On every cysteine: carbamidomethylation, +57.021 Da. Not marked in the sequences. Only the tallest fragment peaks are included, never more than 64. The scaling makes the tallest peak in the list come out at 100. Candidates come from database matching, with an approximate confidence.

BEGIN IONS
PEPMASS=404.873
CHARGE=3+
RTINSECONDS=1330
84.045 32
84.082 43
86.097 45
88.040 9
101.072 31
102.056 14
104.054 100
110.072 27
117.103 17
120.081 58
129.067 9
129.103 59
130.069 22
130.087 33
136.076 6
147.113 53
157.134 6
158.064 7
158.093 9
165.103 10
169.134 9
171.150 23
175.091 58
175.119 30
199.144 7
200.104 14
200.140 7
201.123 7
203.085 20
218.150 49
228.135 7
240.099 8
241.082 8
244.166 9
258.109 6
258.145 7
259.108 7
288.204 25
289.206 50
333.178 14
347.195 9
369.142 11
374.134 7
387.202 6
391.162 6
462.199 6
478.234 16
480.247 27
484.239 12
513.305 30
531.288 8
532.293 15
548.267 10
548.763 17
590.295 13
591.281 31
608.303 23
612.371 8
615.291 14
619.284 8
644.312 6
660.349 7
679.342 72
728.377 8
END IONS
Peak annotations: 84.045 imm. E-H2O; 84.082 imm. K-NH3; 86.097 imm. L/I; 101.072 imm. Q; 102.056 imm. E; 104.054 imm. M; 110.072 imm. H; 129.103 y1-H2O; 130.069 y2-NH3++; 130.087 y1-NH3; 147.113 y1; 200.140 a2; 228.135 b2; 258.145 y2-H2O; 347.195 y3; 478.234 y4; 484.239 y8-H2O++; 548.267 y9-H2O++; 548.763 y9-NH3++; 615.291 y5; 728.377 y6
ID: VQEQLHMAEK
Match probability: 98%
Other candidates: nothing close
Matched intensity: 43%
Cleavages seen: 6 of 9
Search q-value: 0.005
Order not fixed by the main ion series: V1-Q2, E3-Q4, A8-E9

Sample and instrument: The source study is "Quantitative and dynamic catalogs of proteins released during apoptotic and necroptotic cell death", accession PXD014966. The sample under study is from Homo sapiens. Recorded for this sample: time: 1 h; method: label-free. Protein cleavage by trypsin. Method used for fragmentation: HCD.